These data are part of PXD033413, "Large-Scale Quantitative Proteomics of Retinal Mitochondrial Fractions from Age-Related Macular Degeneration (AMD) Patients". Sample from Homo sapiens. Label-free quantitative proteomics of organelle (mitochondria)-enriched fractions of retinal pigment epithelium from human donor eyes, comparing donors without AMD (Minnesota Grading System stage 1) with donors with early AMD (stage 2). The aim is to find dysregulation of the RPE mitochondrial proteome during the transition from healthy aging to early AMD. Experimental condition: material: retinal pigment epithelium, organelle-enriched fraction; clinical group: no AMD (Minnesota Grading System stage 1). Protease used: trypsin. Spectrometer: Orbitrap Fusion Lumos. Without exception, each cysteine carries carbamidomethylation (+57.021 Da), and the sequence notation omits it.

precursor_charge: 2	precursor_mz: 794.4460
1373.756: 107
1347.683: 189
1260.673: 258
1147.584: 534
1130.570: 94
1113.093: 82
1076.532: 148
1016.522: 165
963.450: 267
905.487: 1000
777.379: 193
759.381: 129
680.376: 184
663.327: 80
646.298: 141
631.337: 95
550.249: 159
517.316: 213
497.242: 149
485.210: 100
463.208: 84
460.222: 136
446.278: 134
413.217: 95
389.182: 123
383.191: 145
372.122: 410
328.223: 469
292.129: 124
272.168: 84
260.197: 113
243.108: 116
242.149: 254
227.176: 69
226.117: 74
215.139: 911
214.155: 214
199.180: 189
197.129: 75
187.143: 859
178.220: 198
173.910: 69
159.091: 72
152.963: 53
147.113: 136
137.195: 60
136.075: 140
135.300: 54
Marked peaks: y1 +K 147.113, y2 +L 260.197, y3 +W 446.278, y4 +A 517.316, y5 +Y 680.376, y7 +PQ 905.487, y9 +NQ 1147.584, y10 +I 1260.673, y11 +L 1373.756, b2 +TL 215.139, b3 +L 328.223, y8-NH3 1016.522, y9-NH3 1130.570, b2-H2O 197.129, a2 187.143, int. LL-CO 199.180, int. QP 226.117, int. LL 227.176, int. NQ 243.108, int. QY 292.129, int. PQY 389.182, int. PQYA 460.222, int. PQYAW 646.298, int. PQYAWL 759.381, immonium Y 136.075, immonium W 159.091
Candidate peptides:
  TLLINQPQYAWLK (prob. 0.99)
Mods: none | Molecular formula: C76H118N18O19 | Precursor error: -2.9 ppm | Intensity explained: 67% | Bonds covered: 9 of 12 | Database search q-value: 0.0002 | Source protein: Alpha-aminoadipic semialdehyde dehydrogenase (ALDH7A1, P49419) | Position in protein: 31-43 | Protein's organism: Homo sapiens